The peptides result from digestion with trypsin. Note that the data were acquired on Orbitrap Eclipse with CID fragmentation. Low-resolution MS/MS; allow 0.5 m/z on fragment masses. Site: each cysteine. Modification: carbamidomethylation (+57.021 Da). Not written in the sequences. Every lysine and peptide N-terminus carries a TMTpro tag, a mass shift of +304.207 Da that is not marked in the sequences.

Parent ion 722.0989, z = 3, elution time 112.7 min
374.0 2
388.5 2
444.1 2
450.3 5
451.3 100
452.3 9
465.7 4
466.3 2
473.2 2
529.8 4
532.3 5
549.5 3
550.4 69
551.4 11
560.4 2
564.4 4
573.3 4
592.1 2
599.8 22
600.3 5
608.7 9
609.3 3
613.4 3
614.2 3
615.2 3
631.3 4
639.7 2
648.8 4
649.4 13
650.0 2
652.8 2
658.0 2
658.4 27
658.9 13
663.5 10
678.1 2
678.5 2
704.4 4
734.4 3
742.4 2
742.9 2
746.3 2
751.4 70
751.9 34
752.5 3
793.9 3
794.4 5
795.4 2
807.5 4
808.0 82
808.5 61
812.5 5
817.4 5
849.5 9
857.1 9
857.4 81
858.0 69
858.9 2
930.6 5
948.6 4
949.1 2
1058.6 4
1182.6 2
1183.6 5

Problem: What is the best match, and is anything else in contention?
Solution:
- ADALAALQSAVDALVK (0.99)

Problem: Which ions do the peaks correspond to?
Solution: y1 451.3, y1 isotope 452.3, b8++ 529.8, y2-H2O 532.3, y2 550.4, y2 isotope 551.4, b9++ 573.3, b10-H2O++ 599.8, b10++ 608.7, b11-H2O++ 649.4, b11++ 658.4, y3 663.5, y4 734.4, b13-H2O++ 742.4, b5 746.3, b13++ 751.4, b14++ 808.0, b6 817.4, y5 849.5, b15++ 857.4, y6 948.6, b8 1058.6